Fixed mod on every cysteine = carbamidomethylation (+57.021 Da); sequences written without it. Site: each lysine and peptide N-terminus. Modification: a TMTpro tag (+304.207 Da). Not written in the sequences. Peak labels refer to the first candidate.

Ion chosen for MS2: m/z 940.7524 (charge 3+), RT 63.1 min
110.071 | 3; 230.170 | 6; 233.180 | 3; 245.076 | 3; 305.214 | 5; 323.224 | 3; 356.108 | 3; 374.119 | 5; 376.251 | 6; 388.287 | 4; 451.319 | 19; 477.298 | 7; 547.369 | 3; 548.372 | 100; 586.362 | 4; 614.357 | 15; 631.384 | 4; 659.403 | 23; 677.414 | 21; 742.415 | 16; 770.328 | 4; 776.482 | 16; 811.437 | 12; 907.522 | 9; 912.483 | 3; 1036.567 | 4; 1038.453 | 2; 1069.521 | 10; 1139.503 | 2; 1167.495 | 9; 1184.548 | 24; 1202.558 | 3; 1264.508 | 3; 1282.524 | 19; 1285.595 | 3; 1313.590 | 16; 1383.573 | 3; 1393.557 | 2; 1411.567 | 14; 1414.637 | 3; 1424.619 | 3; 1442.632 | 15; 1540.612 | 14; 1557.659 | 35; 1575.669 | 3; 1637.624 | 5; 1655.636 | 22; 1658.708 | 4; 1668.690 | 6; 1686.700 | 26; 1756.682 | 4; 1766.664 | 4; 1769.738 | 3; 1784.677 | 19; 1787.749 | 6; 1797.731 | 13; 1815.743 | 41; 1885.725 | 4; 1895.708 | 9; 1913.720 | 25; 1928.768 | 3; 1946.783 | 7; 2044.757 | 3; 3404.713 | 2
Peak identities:
m/z 451.319: y1
m/z 548.372: y2
m/z 677.414: y3
m/z 776.482: y4
m/z 907.522: y5
m/z 1036.567: y6
m/z 376.251: b1
m/z 477.298: b2
m/z 614.357: b3
m/z 742.415: b4
m/z 1038.453: b6
m/z 1167.495: b7
m/z 1282.524: b8
m/z 1411.567: b9
m/z 1540.612: b10
m/z 1655.636: b11
m/z 1784.677: b12
m/z 1913.720: b13
m/z 2044.757: b14
m/z 659.403: y3-H2O
m/z 811.437: b5-H3PO4
m/z 1069.521: b7-H3PO4
m/z 1184.548: b8-H3PO4
m/z 1264.508: b8-H2O
m/z 1313.590: b9-H3PO4
m/z 1393.557: b9-H2O
m/z 1442.632: b10-H3PO4
m/z 1557.659: b11-H3PO4
m/z 1637.624: b11-H2O
m/z 1686.700: b12-H3PO4
m/z 1766.664: b12-H2O
m/z 1815.743: b13-H3PO4
m/z 1895.708: b13-H2O
m/z 1946.783: b14-H3PO4
m/z 586.362: a3
m/z 1139.503: a7
m/z 1383.573: a9
m/z 1756.682: a12
m/z 1885.725: a13
m/z 245.076: internal ED
m/z 356.108: internal EED-H2O
m/z 374.119: internal EED
m/z 110.071: imm. H
m/z 305.214: cleaved tag
Possible peptides:
1) ATHQS[+79.9663]EEDEEDEEMVEPK (confident, 99%)
Mods: phosphorylation on S5
Calculated monoisotopic mass: 2819.2342 Da
Precursor error: +0.4 ppm
Share of listed intensity explained: 88%
Cleavages seen: 16 of 17
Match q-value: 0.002
Specificity: one end was not made by the enzyme
Order taken from the database: S5-E6

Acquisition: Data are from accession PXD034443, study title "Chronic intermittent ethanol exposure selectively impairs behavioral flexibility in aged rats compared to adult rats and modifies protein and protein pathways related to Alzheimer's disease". Source organism: Rattus norvegicus. Sample details: material: hippocampus; time: aged (70 weeks old at start); extract: phosphopeptide enrichment; tmt mix: ethanol gavage and water gavage rats; fraction: 11. Proteolytic enzyme: trypsin. Acquisition was done on Q Exactive HF.